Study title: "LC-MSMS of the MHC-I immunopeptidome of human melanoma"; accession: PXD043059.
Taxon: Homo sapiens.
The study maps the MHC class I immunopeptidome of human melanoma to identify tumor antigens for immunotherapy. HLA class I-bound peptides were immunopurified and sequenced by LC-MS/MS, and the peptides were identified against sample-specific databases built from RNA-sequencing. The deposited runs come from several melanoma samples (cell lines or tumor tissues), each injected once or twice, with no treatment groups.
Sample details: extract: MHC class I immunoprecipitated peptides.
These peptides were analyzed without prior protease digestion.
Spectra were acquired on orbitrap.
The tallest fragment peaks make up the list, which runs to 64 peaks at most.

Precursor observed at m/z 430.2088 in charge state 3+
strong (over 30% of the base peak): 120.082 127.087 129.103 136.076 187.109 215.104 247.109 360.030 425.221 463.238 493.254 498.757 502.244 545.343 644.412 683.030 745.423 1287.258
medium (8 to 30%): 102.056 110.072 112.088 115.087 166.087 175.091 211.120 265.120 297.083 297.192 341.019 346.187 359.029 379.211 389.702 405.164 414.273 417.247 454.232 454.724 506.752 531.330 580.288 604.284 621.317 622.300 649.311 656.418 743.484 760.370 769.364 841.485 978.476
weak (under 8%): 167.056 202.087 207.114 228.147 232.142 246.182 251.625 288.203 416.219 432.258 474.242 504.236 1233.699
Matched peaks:
120.08 F immonium
498.76 y8^2
502.24 b4-H2O
136.08 Y immonium
493.25 y4
463.24 y7^2
102.06 a1
379.21 y3
112.09 R-NH3 immonium
649.31 b5-H2O
454.72 y7-NH3^2
265.12 a2
769.36 y6
580.29 y9^2
622.30 y5
604.28 y5-H2O
454.23 y7-H2O^2
166.09 y1
251.63 b4-H2O^2
Proposed peptide: EYARFENGRF (very high, 99%)
Monoisotopic mass: 1287.5996 Da; Precursor mass error: +3.8 ppm; Intensity explained: 33%; Backbone bonds with an ion: 8 of 9; From protein: Transcriptional enhancer factor TEF-1 (TEAD1, P28347); Precursor neutral mass: 1287.605 Da; Residues the ladder does not order: G8-R9